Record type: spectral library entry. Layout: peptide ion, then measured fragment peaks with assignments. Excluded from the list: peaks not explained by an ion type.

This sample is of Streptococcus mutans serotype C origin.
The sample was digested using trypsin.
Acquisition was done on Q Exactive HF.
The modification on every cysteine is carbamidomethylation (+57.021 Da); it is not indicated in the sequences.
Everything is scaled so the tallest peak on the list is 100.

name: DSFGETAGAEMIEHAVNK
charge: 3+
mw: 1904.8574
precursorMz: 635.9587
m/z|相対強度 [%]|帰属
145.097|17|internal TA-CO
147.113|29|y1+
159.076|18|internal GE-CO
171.112|14|internal AV
173.092|23|internal TA
175.071|75|a2+
187.071|58|internal GE
203.067|17|b2+
205.097|53|internal FG
230.114|20|internal TAG
244.127|20|y2-NH3+
258.108|20|internal GAE
261.155|64|y2+
270.108|24|internal GET-H2O
288.118|26|internal GET
332.124|50|b3-H2O+
338.146|17|internal EHA
360.226|18|y3+
431.263|31|y4+
568.321|63|y5+
599.798|23|y11++
685.845|23|y13++
697.364|86|y6+
810.446|65|y7+
941.483|72|y8+
1070.514|81|y9+
1141.557|20|y10+
1198.584|100|y11+
1269.606|18|y12+
END
Confidence: 99%

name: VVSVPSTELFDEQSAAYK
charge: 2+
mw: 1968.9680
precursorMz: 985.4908
m/z|相対強度 [%]|帰属
136.076|3|imm(Y)
147.112|4|y1+
157.097|3|internal PS-CO
159.112|10|internal VS-CO
167.081|2|internal PS-H2O
169.133|2|internal VP-CO
171.149|36|a2+
185.092|5|internal PS
187.107|4|internal VS
197.127|2|internal VP
199.144|47|b2+
231.097|2|internal TE
268.130|7|internal PST-H2O
268.165|100|b3-H2O+
286.140|3|internal PST
286.175|41|b3+
310.175|8|y2+
318.128|1|internal STE
344.180|2|internal TEL
357.249|6|a4+
367.233|17|b4-H2O+
381.212|7|y3+
383.227|1|internal VSVP
385.244|2|b4+
392.144|1|internal FDE
415.181|12|internal PSTE
452.248|5|y4+
520.203|1|internal FDEQ
528.266|9|internal PSTEL
539.281|9|y5+
649.331|1|y6-H2O+
650.314|3|y6-NH3+
667.340|9|y6+
675.332|5|internal PSTELF
692.323|1|y12-H2O++
778.369|3|y7-H2O+
784.359|1|y14-H2O++
784.865|1|y14-NH3++
793.371|11|y14++
796.383|15|y7+
893.397|1|y8-H2O+
911.407|18|y8+
1058.476|29|y9+
1171.560|18|y10+
1282.588|2|y11-H2O+
1300.605|10|y11+
1401.648|9|y12+
1488.686|11|y13+
1567.733|7|y14-H2O+
1568.715|6|y14-NH3+
1585.735|86|y14+
1684.790|2|y15+
END
Confidence: 99%